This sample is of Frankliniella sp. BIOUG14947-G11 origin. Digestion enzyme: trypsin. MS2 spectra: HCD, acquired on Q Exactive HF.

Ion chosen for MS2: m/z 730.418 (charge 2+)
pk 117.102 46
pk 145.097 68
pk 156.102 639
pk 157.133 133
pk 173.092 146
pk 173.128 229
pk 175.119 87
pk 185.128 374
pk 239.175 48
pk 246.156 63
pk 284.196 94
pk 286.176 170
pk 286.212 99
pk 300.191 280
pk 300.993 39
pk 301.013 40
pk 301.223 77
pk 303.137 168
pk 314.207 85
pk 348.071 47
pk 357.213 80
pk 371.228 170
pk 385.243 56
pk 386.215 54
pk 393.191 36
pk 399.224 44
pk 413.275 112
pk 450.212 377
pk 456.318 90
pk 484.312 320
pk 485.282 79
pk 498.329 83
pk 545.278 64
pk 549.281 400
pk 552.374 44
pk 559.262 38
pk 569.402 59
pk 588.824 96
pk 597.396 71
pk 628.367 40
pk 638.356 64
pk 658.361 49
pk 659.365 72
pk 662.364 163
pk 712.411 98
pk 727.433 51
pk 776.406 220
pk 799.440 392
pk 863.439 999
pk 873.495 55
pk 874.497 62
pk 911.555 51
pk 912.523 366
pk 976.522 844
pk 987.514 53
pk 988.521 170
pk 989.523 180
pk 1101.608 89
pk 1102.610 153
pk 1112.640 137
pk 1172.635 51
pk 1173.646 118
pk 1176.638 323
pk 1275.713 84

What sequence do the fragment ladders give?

At charge 2+, a precursor m/z of 730.418 gives a neutral mass of 1458.821 Da.

We read the y series from the C-terminus, starting from water plus a proton (19.018):
y1 175.119: +156.101 = R
y2 246.156: +71.037 = A
y3 393.191: +147.035 = M(+15.99)
y4 450.212: +57.021 = G
y5 549.281: +99.069 = V
y6 662.364: +113.083 = L/I
y7 776.406: +114.042 = N
y8 863.439: +87.033 = S
y9 976.522: +113.083 = L/I
y? 1176.638: +200.116 = a gap consistent with L/I + S, or T + V
y? 1275.713: +99.075 = V
From the last y ion to the whole peptide (MH+): 184.12 = a gap consistent with A + L/I

b-ion ladder, read starting at the N-terminus, from a single proton (1.007):
b2 185.128: +184.121 = a gap consistent with A + L/I
b3 284.196: +99.068 = V
b? 484.312: +200.116 = a gap consistent with L/I + S, or T + V
b? 597.396: +113.084 = L/I
b? 911.555: +314.159 = a gap consistent with K + W

Together the steps give [184.121]V[200.116]LSNLVGM[Oxidation]AR, with each open stretch written as its mass. Read L as L or I.

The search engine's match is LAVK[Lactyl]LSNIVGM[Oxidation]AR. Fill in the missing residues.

- LA: calculated 184.121, observed 184.121
- K[Lactyl]: calculated 200.116, observed 200.116
The whole peptide comes to 1458.823 Da, against 1458.821 measured.

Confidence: high
Peak annotations:
a2+: 157.133
y1+: 175.119
b2+: 185.128
y2+: 246.156
b3+: 284.196
int(K[Lactyl]L-CO): 286.212
int(VK[Lactyl]): 300.191
int(K[Lactyl]L): 314.207
int(AVK[Lactyl]): 371.228
y4-CH4SO+: 386.215
y3+: 393.191
int(VK[Lactyl]L): 413.275
y4+: 450.212
a4+: 456.318
b4+: 484.312
y5-CH4SO+: 485.282
y5+: 549.281
a5+: 569.402
y10++: 588.824
b5+: 597.396
y11++: 638.356
y6+: 662.364
y7-CH4SO+: 712.411
y7+: 776.406
y8-CH4SO+: 799.440
y8+: 863.439
b8+: 911.555
y9-CH4SO+: 912.523
y9+: 976.522
y10-CH4SO+: 1112.640
y10+: 1176.638
y11+: 1275.713